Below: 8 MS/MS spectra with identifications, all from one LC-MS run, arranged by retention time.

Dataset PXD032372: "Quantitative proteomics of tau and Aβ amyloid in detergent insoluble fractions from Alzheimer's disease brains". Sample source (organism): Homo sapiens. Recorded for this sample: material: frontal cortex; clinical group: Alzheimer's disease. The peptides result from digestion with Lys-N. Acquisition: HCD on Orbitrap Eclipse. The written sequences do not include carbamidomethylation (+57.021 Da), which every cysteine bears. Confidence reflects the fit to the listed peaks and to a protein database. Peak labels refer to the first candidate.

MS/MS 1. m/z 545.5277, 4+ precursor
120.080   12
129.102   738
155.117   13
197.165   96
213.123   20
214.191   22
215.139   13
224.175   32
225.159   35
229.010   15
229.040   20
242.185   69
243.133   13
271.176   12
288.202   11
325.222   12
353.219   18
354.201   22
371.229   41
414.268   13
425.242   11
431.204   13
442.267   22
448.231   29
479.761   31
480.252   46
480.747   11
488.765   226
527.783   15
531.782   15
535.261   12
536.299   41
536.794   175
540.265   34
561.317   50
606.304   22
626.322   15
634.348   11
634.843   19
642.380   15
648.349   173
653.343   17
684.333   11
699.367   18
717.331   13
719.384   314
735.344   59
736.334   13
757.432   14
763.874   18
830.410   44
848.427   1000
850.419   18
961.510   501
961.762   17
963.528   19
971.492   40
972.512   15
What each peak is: immonium F at 120.080, a2 at 214.191, b2-H2O at 224.175, b2-NH3 at 225.159, b2 at 242.185, y4 at 540.265, b11-NH3²⁺ at 626.322, b11²⁺ at 634.843, y5 at 653.343, y17³⁺ at 684.333, b12²⁺ at 699.367, b13²⁺ at 763.874
Proposed peptide: KIRETGERPSNEEIMRFS [fairly high, 90%]
Probably mixed in: KIEASLCRI/2 at m/z 545.31, with y2 at 288.202, b3 at 371.229, b4 at 442.267, y3 at 448.231, y4 at 561.317, b6 at 642.380, y5 at 648.349, y6 at 719.384, y7 at 848.427, y8 at 961.510

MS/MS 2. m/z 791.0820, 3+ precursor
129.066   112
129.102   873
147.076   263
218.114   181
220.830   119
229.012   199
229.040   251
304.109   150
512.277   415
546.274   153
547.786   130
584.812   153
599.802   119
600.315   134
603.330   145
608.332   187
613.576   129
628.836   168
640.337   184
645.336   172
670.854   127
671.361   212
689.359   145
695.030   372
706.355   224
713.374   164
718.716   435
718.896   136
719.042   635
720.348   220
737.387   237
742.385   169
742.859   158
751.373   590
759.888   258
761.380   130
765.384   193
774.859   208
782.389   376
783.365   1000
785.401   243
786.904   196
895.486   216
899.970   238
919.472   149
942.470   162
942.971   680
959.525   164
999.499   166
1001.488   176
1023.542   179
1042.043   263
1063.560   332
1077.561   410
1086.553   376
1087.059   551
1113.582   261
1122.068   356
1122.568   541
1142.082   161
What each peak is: y2-H2O at 129.066, y2 at 147.076, y3 at 218.114, precursor-NH3³⁺ at 785.401, b17²⁺ at 899.970, y19²⁺ at 942.971, b20²⁺ at 1042.043, b21²⁺ at 1077.561, y22²⁺ at 1086.553, y22²⁺ iso1 at 1087.059, y23²⁺ at 1122.068, y23²⁺ iso1 at 1122.568
Proposed peptide: KASSLPGSLQRSRSDIDVNAAAGA [fairly high, 90%]

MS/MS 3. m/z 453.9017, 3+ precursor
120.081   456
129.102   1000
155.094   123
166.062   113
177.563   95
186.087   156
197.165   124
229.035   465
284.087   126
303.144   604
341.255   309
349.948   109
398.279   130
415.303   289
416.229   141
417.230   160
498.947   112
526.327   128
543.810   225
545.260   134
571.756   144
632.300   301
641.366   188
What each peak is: immonium F at 120.081, GQ internal at 186.087, y2 at 303.144, b3 at 341.255, b4 at 398.279, y3 at 416.229, b5 at 526.327, y5 at 632.300, b6 at 641.366
Proposed peptide: KVIGQDSSEIHF [high, 99%]

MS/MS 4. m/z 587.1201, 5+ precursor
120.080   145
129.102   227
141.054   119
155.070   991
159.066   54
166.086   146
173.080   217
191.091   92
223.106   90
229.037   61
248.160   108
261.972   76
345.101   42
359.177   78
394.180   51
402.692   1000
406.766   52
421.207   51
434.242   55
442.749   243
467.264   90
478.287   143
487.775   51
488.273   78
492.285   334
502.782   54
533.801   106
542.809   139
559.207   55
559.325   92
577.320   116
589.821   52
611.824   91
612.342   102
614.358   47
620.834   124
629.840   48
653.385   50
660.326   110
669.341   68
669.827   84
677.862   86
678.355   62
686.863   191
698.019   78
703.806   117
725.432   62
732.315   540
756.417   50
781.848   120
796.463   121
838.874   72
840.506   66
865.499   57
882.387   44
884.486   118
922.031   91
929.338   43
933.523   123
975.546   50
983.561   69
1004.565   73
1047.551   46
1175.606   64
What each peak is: y6-NH3²⁺ at 394.180, y6²⁺ at 402.692, b14³⁺ at 577.320, b5 at 614.358, y16³⁺ at 660.326, y17³⁺ at 698.019, b7 at 840.506, b14²⁺ at 865.499, b15²⁺ at 922.031
Proposed peptide: KEIKDILIQYDRTLLVADPRRCES [fairly high, 90%]

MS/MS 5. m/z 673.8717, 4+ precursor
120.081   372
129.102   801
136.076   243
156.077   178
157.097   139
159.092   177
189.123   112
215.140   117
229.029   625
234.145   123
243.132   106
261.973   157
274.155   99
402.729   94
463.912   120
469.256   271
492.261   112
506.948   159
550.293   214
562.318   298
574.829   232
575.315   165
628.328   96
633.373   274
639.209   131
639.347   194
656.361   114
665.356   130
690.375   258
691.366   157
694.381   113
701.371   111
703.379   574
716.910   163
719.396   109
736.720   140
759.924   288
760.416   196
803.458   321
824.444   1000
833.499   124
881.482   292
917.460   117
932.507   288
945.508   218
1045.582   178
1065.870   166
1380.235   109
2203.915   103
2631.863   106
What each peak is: y1-H2O at 129.102, GV internal at 157.097, EL-CO internal at 215.140, y2 at 234.145, EL internal at 243.132, b12³⁺ at 469.256, b13³⁺ at 506.948, y5 at 562.318, b10²⁺ at 574.829, y17³⁺ at 665.356, y6 at 690.375, b12-H2O²⁺ at 694.381, b12²⁺ at 703.379, b13²⁺ at 759.924, y7 at 803.458, b14²⁺ at 824.444, y8 at 932.507, b16²⁺ at 945.508, y9 at 1045.582
Proposed peptide: KEVTQLRHGVQELEIELQSQLSK [fairly high, 90%]

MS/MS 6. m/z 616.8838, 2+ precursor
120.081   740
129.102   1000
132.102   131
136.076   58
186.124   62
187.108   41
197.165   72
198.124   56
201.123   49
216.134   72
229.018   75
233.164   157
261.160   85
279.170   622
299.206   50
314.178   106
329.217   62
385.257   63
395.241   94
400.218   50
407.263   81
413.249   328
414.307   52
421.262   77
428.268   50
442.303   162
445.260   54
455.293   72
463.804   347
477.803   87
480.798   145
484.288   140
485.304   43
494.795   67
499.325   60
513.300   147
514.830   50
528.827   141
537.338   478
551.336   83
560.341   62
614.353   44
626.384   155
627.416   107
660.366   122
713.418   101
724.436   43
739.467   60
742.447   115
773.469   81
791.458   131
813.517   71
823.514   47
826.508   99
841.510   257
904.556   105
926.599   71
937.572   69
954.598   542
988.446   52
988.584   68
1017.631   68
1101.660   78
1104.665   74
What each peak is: immonium F at 120.081, y1 at 132.102, GK internal at 186.124, b2-H2O at 198.124, SL internal at 201.123, b2 at 216.134, y2-H2O at 261.160, y2 at 279.170, LGK internal at 299.206, b3 at 329.217, GKDV internal at 400.218, a4 at 414.307, b8²⁺ at 421.262, b4 at 442.303, b9²⁺ at 477.803, b5 at 499.325, b10²⁺ at 551.336, b6 at 627.416, b7-H2O at 724.436, b7 at 742.447, y7 at 791.458, a8 at 813.517, b8-H2O at 823.514, b8 at 841.510, y8 at 904.556, a9 at 926.599, b9-NH3 at 937.572, b9 at 954.598, y9 at 1017.631, b10 at 1101.660, y10 at 1104.665
Proposed peptide: KSLLGKDVLFL [high, 99%]

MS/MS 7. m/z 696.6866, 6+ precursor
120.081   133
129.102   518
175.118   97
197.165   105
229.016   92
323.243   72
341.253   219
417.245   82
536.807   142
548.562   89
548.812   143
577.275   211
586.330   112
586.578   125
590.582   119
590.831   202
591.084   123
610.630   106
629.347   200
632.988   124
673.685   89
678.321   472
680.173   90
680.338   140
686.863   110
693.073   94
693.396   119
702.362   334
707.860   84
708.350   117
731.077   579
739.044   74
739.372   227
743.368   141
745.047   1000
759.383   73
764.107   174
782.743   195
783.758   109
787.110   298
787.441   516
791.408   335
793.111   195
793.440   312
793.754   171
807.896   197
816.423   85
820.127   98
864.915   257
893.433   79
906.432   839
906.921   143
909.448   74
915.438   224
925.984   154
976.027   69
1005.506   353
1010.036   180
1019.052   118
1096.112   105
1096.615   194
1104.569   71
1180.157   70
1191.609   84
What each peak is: immonium F at 120.081, y1 at 175.118, y3 at 417.245, y9²⁺ at 536.807, b15³⁺ at 610.630, y11²⁺ at 629.347, y12²⁺ at 686.863, y18³⁺ at 702.362, b11²⁺ at 707.860, b12²⁺ at 743.368, y19³⁺ at 745.047, y20³⁺ at 782.743, b13²⁺ at 807.896, y21³⁺ at 816.423, b14²⁺ at 864.915, b15-H2O²⁺ at 906.432, b15-NH3²⁺ at 906.921, b15²⁺ at 915.438
Proposed peptide: KLQEEMLQREEAENTLQSFRQDVDNASLARLDLER [fairly high, 90%]

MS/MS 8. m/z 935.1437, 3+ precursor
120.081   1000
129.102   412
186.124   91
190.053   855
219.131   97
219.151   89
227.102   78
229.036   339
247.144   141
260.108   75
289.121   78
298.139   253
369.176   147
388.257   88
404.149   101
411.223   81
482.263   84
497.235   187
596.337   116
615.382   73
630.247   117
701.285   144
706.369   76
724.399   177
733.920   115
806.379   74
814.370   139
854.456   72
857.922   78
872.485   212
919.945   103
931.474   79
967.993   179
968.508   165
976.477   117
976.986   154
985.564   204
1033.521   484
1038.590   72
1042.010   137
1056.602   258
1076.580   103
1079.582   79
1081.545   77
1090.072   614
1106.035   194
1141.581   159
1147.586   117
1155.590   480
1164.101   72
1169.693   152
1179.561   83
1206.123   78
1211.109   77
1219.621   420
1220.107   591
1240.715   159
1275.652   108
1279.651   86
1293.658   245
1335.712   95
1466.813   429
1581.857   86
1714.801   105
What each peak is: immonium F at 120.081, y2 at 219.131, PVGD internal at 369.176, b8²⁺ at 411.223, PVGDQ internal at 497.235, b6 at 596.337, b7 at 724.399, b17²⁺ at 967.993, b10 at 1033.521, b19-NH3²⁺ at 1081.545, b19²⁺ at 1090.072, b20²⁺ at 1155.590, b21-NH3²⁺ at 1211.109, b21²⁺ at 1219.621, b12 at 1275.652
Proposed peptide: KVPVGDQPPDIEFQIRDMLMQFVT [fairly high, 90%]